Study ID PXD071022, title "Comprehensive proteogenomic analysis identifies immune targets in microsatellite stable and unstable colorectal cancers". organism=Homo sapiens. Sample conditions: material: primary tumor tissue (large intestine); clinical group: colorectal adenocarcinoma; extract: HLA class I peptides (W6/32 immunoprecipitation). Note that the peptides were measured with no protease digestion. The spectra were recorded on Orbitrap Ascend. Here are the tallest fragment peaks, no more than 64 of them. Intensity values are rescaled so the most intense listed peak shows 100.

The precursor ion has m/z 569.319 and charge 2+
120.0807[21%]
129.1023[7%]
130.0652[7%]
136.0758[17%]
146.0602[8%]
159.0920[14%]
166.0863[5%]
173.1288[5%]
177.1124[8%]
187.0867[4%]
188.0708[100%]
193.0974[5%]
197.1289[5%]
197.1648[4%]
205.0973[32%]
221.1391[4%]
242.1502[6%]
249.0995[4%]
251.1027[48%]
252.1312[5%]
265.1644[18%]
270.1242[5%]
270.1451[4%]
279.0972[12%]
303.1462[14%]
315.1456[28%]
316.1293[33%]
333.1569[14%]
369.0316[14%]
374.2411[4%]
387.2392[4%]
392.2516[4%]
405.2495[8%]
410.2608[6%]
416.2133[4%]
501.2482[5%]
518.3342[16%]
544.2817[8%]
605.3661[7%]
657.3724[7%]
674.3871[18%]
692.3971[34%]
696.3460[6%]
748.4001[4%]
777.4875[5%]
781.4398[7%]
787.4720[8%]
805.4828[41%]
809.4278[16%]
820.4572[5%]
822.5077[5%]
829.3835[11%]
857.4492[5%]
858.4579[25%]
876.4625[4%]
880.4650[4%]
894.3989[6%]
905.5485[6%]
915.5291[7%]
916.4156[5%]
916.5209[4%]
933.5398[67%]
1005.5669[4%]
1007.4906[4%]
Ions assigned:
b_8+: 933.54
b_7+: 805.48
b_6+: 692.40
y_2-NH3+: 316.13
y_1+: 205.10
y_2-H2O+: 315.15
b_6-H2O+: 674.39
immonium Y: 136.08
b_4+: 518.33
y_2+: 333.16
immonium W: 159.09
b_7-H2O+: 787.47
b_3+: 405.25
b_5+: 605.37
b_8-H2O+: 915.53
a_8+: 905.55
a_7+: 777.49
b_8-NH3+: 916.52
b_3-H2O+: 387.24
int SSIQ: 416.21
y_1-H2O+: 187.09
Proposed peptides:
#1 KYLLSSIQW [near certain]
PTMs: none
Chemical formula: C55H84N12O14
Monoisotopic mass: 1136.6230 Da
Intensity explained: 45%
Bonds covered: 6 of 8
Protein match: AFG2-interacting ribosome maturation factor (AIRIM, Q9NX04)
Residues: 157-165
Taxon: Homo sapiens
Residues whose order the peaks leave open: K1-L3